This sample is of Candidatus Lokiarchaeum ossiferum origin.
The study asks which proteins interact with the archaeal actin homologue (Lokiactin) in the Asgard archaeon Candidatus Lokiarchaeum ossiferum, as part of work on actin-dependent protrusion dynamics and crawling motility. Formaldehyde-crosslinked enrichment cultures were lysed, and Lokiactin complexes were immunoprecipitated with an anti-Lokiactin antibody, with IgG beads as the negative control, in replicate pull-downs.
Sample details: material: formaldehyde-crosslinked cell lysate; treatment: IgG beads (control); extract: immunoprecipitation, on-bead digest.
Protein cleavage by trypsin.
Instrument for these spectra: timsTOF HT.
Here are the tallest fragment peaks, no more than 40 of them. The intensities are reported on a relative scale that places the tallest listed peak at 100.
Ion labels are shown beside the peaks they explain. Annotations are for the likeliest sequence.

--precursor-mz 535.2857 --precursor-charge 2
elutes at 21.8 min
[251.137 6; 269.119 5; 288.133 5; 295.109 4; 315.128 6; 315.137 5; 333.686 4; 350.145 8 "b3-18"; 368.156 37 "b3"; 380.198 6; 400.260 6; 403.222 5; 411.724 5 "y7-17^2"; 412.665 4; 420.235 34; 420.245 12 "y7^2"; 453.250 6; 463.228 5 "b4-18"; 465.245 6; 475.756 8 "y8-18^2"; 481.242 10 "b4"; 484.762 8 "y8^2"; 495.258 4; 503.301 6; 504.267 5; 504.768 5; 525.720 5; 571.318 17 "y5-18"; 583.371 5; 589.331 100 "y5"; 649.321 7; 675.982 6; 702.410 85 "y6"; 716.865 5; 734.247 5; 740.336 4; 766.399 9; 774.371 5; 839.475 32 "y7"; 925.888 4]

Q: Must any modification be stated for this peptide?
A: The answer is no.

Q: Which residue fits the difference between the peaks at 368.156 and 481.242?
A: A difference of 113.086 is observed; it matches leucine or isoleucine (L/I), residue mass 113.084.

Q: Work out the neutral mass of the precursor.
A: By the relation M = (m/z − 1.00728) × 2, M is 1068.557 Da.

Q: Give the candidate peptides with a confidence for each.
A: TEHISVVER
Estimated confidence: 0.99
Lower-ranked matches: none in contention

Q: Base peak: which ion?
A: For m/z 589.331, the assignment is y5: the last 5 residues (SVVER), charge 1+.

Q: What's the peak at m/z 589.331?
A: m/z 589.331: y5, the last 5 residues (SVVER), charge 1+.